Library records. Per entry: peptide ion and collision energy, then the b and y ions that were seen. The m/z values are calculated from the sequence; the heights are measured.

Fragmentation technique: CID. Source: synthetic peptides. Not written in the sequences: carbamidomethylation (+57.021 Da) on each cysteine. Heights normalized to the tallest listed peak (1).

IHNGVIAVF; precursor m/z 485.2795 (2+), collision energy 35
402.740 -> I=1.00 [b8(2+)]
804.473 -> I=0.72 [b8]
705.404 -> I=0.44 [b7]
166.086 -> I=0.35 [y1]
265.155 -> I=0.24 [y2]
634.367 -> I=0.16 [b6]
353.206 -> I=0.13 [b7(2+)]
521.283 -> I=0.11 [b5]
449.276 -> I=0.10 [y4]
336.192 -> I=0.08 [y3]
251.150 -> I=0.02 [b2]
261.145 -> I=0.01 [b5(2+)]
428.737 -> I=0.01 [y8(2+)]
365.193 -> I=0.01 [b3]
422.215 -> I=0.01 [b4]
719.409 -> I=0.01 [y7]
548.344 -> I=0.01 [y5]
605.366 -> I=0.01 [y6]
856.468 -> I=0.01 [y8]

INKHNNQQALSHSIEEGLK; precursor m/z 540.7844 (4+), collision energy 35
645.001 -> I=1.00 [y17(3+)]
775.420 -> I=0.97 [y7]
491.583 -> I=0.94 [b13(3+)]
592.320 -> I=0.90 [y11(2+)]
462.573 -> I=0.76 [b12(3+)]
602.303 -> I=0.69 [y16(3+)]
672.008 -> I=0.66 [b18(3+)]
575.304 -> I=0.65 [y5]
615.306 -> I=0.64 [b16(3+)]
456.743 -> I=0.60 [y8(2+)]
688.388 -> I=0.57 [y6]
683.015 -> I=0.57 [y18(3+)]
950.967 -> I=0.55 [b17(2+)]
656.349 -> I=0.45 [y12(2+)]
572.292 -> I=0.42 [b15(3+)]
480.588 -> I=0.42 [y13(3+)]
634.314 -> I=0.41 [b17(3+)]
317.218 -> I=0.40 [y3]
556.801 -> I=0.39 [y10(2+)]
693.355 -> I=0.33 [b12(2+)]
524.768 -> I=0.31 [b9(2+)]
361.191 -> I=0.30 [b6(2+)]
446.261 -> I=0.29 [y4]
529.278 -> I=0.29 [b14(3+)]
425.220 -> I=0.27 [b7(2+)]
777.400 -> I=0.26 [y14(2+)]
489.249 -> I=0.26 [b8(2+)]
416.886 -> I=0.25 [b11(3+)]
500.259 -> I=0.22 [y9(2+)]
720.378 -> I=0.22 [y13(2+)]
624.826 -> I=0.22 [b11(2+)]
902.950 -> I=0.21 [y16(2+)]
607.331 -> I=0.19 [b5]
581.310 -> I=0.16 [b10(2+)]
228.134 -> I=0.14 [b2]
721.374 -> I=0.14 [b6]
388.213 -> I=0.12 [y7(2+)]
736.871 -> I=0.11 [b13(2+)]
518.602 -> I=0.11 [y14(3+)]
834.421 -> I=0.11 [y15(2+)]
793.413 -> I=0.11 [b14(2+)]
999.511 -> I=0.10 [y9]
849.433 -> I=0.09 [b7]
493.288 -> I=0.08 [b4]
356.229 -> I=0.07 [b3]
857.935 -> I=0.07 [b15(2+)]
912.479 -> I=0.05 [y8]
304.169 -> I=0.05 [b5(2+)]
223.634 -> I=0.04 [y4(2+)]
260.197 -> I=0.03 [y2]
395.215 -> I=0.03 [y11(3+)]
247.148 -> I=0.03 [b4(2+)]
922.456 -> I=0.03 [b16(2+)]
241.130 -> I=0.02 [b6(3+)]
966.998 -> I=0.01 [y17(2+)]
288.155 -> I=0.01 [y5(2+)]
977.491 -> I=0.01 [b8]
1183.632 -> I=0.01 [y11]
1112.595 -> I=0.01 [y10]
1161.612 -> I=0.01 [b10]
333.842 -> I=0.01 [y9(3+)]
326.502 -> I=0.01 [b8(3+)]
304.831 -> I=0.01 [y8(3+)]
1048.528 -> I=0.01 [b9]
283.816 -> I=0.01 [b7(3+)]
1248.644 -> I=0.01 [b11]
203.115 -> I=0.01 [b5(3+)]
1311.690 -> I=0.01 [y12]
159.113 -> I=0.01 [y3(2+)]

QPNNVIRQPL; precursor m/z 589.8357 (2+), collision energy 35
524.288 -> I=1.00 [b9(2+)]
626.398 -> I=0.67 [y5]
513.314 -> I=0.67 [y4]
229.155 -> I=0.51 [y2]
357.213 -> I=0.09 [y3]
553.273 -> I=0.07 [b5]
411.733 -> I=0.07 [b7(2+)]
950.517 -> I=0.07 [b8]
725.467 -> I=0.07 [y6]
340.162 -> I=0.06 [b3]
525.806 -> I=0.04 [y9(2+)]
477.280 -> I=0.04 [y8(2+)]
666.357 -> I=0.03 [b6]
822.458 -> I=0.03 [b7]
1047.569 -> I=0.03 [b9]
953.553 -> I=0.03 [y8]
839.510 -> I=0.02 [y7]
475.762 -> I=0.02 [b8(2+)]
420.259 -> I=0.02 [y7(2+)]
226.119 -> I=0.02 [b2]
454.204 -> I=0.01 [b4]
1050.605 -> I=0.01 [y9]
363.237 -> I=0.01 [y6(2+)]

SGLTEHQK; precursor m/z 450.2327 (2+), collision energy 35
642.321 -> I=1.00 [y5]
378.206 -> I=0.49 [y6(2+)]
625.294 -> I=0.37 [b6]
258.145 -> I=0.31 [b3]
541.273 -> I=0.30 [y4]
406.717 -> I=0.30 [y7(2+)]
412.230 -> I=0.23 [y3]
275.171 -> I=0.19 [y2]
753.353 -> I=0.17 [b7]
321.664 -> I=0.10 [y5(2+)]
359.193 -> I=0.10 [b4]
755.405 -> I=0.09 [y6]
488.235 -> I=0.04 [b5]
147.113 -> I=0.04 [y1]
145.061 -> I=0.03 [b2]
377.180 -> I=0.02 [b7(2+)]
313.151 -> I=0.02 [b6(2+)]
812.426 -> I=0.02 [y7]
271.140 -> I=0.01 [y4(2+)]

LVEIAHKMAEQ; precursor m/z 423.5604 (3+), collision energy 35
528.761 -> I=1.00 [y9(2+)]
578.295 -> I=0.20 [y10(2+)]
213.160 -> I=0.11 [b2]
561.802 -> I=0.06 [b10(2+)]
464.239 -> I=0.03 [y8(2+)]
407.697 -> I=0.02 [y7(2+)]
147.076 -> I=0.02 [y1]
606.292 -> I=0.01 [y5]
372.179 -> I=0.01 [y6(2+)]
743.350 -> I=0.01 [y6]
342.202 -> I=0.01 [b3]
455.286 -> I=0.01 [b4]
332.195 -> I=0.01 [b6(2+)]
497.281 -> I=0.01 [b9(2+)]
814.388 -> I=0.01 [y7]
347.156 -> I=0.01 [y3]
526.324 -> I=0.01 [b5]
396.242 -> I=0.01 [b7(2+)]
276.119 -> I=0.01 [y2]
478.197 -> I=0.01 [y4]
663.382 -> I=0.01 [b6]
927.472 -> I=0.01 [y8]
922.518 -> I=0.01 [b8]
791.477 -> I=0.01 [b7]